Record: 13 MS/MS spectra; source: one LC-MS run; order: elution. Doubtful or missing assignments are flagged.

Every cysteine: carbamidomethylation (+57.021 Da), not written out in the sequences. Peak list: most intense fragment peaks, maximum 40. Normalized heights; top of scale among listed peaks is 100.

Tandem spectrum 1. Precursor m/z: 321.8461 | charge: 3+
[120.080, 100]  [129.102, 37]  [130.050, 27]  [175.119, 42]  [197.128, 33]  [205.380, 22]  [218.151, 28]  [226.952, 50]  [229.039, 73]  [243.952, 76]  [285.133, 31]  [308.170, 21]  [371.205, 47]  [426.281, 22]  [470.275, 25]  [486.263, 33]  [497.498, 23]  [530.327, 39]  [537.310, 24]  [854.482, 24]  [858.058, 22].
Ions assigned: none
Peptide: none found

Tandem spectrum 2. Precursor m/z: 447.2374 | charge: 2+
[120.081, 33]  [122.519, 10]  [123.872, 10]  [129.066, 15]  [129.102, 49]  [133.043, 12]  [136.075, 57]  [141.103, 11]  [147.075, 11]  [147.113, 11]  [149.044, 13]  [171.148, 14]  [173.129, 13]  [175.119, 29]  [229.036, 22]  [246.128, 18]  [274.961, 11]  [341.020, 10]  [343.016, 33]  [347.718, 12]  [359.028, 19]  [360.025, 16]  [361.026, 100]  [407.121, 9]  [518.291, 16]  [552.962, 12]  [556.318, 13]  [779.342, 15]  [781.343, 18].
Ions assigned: none
Peptide: no reliable match

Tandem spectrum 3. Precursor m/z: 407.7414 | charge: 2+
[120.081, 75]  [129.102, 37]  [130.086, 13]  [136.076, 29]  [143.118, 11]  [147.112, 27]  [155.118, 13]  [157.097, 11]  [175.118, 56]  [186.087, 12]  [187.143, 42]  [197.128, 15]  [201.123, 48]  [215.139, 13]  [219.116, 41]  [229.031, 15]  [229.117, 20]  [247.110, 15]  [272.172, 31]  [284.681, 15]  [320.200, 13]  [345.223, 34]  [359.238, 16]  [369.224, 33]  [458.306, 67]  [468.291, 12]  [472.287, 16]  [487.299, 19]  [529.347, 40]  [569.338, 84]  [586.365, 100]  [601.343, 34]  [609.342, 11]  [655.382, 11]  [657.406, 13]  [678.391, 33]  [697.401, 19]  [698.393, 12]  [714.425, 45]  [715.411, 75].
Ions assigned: 175.118 -> y1, 201.123 -> a2, 229.117 -> b2, 345.223 -> y3, 458.306 -> y4, 569.338 -> y5-NH3, 586.365 -> y5, 697.401 -> y6-H2O, 715.411 -> y6
Peptide: VEQLAVR, 95%
Mods: none; Precursor error: -3.2 ppm; Bonds covered: 5 of 6

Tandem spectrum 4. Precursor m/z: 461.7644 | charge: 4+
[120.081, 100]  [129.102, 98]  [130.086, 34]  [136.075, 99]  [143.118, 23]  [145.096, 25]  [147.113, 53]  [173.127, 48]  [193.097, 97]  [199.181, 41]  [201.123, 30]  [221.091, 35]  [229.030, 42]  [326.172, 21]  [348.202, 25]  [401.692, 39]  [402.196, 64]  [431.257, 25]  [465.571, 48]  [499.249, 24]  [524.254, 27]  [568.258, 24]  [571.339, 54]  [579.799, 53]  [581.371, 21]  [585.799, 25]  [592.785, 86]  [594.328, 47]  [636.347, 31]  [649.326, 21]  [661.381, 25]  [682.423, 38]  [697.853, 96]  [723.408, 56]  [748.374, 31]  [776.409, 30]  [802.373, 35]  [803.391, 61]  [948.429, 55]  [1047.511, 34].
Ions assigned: none
Peptide: unassigned

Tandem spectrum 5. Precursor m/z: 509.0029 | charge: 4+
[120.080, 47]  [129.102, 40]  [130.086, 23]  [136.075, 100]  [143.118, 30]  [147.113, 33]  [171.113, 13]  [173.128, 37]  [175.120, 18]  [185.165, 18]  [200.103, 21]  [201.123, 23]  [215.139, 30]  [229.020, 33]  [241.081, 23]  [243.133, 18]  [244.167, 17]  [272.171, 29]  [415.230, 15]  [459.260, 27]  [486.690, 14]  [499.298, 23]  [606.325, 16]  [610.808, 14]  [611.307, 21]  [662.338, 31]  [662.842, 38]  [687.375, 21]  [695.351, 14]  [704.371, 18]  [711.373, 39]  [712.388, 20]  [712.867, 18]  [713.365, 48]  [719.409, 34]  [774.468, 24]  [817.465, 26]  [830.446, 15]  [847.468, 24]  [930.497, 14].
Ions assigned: 136.075 -> imm. Y, 175.120 -> y1, 272.171 -> y2, 499.298 -> y4, 711.373 -> y6
Peptide: YGADVDVNHHLTPDVQPR, 60%

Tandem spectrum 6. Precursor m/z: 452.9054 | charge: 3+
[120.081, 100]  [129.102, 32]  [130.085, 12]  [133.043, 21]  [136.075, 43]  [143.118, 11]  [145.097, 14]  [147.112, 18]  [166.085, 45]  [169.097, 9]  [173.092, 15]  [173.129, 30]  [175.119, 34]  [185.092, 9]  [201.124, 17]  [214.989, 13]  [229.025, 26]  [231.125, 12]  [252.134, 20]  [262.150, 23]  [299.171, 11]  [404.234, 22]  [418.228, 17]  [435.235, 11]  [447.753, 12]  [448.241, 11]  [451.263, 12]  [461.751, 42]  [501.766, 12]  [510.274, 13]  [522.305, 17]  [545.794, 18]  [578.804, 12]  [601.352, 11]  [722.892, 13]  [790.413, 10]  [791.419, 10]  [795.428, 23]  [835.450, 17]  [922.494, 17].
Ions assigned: 136.075 -> imm. Y, 173.129 -> a2, 175.119 -> y1, 201.124 -> b2, 404.234 -> y6 2+, 435.235 -> b4, 451.263 -> y3, 510.274 -> y8 2+, 578.804 -> y9 2+, 790.413 -> y6-NH3
Peptide: VTHPDEARYLR, 80%

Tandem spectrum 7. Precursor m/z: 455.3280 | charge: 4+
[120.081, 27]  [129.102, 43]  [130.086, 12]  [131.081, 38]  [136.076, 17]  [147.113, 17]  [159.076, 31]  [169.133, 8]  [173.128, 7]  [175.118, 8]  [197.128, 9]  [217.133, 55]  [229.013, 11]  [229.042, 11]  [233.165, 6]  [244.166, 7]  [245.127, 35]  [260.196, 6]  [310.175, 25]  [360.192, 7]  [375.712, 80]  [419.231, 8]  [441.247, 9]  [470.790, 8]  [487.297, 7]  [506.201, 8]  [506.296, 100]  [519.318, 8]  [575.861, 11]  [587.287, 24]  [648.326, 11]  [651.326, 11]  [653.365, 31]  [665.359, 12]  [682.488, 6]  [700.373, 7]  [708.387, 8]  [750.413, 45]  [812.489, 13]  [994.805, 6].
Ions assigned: none
Peptide: unidentified

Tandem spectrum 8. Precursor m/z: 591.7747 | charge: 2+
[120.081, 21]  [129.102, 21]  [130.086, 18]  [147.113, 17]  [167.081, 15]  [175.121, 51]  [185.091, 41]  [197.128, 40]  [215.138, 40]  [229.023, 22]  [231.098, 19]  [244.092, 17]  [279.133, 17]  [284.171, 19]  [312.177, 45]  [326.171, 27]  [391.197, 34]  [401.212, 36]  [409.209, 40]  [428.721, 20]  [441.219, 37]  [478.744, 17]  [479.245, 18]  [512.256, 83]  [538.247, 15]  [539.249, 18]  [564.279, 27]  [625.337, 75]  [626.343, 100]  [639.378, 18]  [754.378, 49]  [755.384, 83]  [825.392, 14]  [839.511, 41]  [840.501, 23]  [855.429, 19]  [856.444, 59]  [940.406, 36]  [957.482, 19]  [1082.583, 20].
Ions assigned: 120.081 -> imm. F, 175.121 -> y1, 215.138 -> a2, 401.212 -> y3, 564.279 -> y4, 825.392 -> y6, 940.406 -> y7
Peptide: EIDNFYPER, 85%
Mods: none; Precursor error: -0.4 ppm; Bonds covered: 5 of 8

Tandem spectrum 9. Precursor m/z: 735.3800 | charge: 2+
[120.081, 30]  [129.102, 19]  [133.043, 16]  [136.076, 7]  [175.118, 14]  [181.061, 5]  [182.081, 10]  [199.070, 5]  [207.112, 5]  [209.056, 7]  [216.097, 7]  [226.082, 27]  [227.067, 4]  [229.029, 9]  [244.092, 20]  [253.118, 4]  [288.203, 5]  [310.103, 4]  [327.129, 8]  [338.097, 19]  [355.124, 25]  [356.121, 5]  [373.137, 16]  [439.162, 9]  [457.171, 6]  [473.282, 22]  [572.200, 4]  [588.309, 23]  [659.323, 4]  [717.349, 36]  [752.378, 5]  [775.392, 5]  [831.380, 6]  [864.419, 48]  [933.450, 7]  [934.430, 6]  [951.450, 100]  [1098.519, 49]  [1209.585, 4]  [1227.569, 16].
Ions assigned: none
Peptide: unknown
Some peaks fit a peptide that may have been co-isolated: ENEFSFEDNAIR (2+), giving 175.118 -> y1, 244.092 -> b2, 288.203 -> y2, 373.137 -> b3, 473.282 -> y4, 588.309 -> y5, 717.349 -> y6, 864.419 -> y7, 951.450 -> y8, 1098.519 -> y9, 1227.569 -> y10

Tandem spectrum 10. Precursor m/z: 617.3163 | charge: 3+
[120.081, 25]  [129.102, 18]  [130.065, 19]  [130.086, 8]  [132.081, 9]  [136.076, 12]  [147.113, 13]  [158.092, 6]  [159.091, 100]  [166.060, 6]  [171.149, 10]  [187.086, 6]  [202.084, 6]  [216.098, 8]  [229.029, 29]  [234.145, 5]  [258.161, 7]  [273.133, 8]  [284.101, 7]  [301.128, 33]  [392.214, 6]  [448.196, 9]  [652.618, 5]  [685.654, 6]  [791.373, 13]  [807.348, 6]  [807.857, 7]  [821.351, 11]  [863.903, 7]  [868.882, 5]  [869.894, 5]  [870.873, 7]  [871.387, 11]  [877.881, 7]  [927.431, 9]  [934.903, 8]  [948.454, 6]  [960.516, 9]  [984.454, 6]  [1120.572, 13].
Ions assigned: 120.081 -> imm. F, 129.102 -> y1-H2O, 130.086 -> y1-NH3, 147.113 -> y1, 791.373 -> y7, 960.516 -> b9
Peptide: KLPCVSFAGVDSLDDVK, 60%

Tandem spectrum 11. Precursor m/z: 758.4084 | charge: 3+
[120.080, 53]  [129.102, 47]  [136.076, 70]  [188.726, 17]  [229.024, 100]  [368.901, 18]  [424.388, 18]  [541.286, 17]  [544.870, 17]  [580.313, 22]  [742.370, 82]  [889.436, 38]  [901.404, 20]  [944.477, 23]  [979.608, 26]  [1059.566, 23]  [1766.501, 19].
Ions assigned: 120.080 -> imm. F, 129.102 -> y1-H2O, 136.076 -> imm. Y, 742.370 -> y7, 889.436 -> y8, 1059.566 -> b9
Peptide: KSLDPLYNQVLLFPESPQGK, 60%

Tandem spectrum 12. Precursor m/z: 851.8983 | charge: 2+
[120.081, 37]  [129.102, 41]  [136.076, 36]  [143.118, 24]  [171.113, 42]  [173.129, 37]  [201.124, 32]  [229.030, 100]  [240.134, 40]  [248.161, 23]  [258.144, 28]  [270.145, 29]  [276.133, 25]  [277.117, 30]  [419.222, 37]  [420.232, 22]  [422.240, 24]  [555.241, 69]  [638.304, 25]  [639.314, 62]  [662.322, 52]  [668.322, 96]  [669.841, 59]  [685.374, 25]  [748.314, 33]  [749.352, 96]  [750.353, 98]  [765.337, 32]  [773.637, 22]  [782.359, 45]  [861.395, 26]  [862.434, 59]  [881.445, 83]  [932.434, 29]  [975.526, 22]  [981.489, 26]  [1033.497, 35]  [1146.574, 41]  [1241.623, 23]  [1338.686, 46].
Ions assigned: none
Peptide: unidentified

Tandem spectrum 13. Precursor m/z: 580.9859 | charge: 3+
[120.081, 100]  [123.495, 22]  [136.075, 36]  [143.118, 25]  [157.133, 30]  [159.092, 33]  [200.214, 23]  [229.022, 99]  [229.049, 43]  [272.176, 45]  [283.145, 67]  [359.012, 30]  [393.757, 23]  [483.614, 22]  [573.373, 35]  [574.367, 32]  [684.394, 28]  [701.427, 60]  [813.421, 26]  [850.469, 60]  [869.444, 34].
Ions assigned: none
Peptide: unknown

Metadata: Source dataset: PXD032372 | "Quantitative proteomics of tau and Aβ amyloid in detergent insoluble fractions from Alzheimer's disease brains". The specimen is from Homo sapiens. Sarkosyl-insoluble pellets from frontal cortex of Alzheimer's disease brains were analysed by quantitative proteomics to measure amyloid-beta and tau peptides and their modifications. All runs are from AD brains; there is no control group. The sample: material: frontal cortex; clinical group: Alzheimer's disease. Digestion enzyme: trypsin. Instrument used: Orbitrap Eclipse. Fragmentation used: HCD.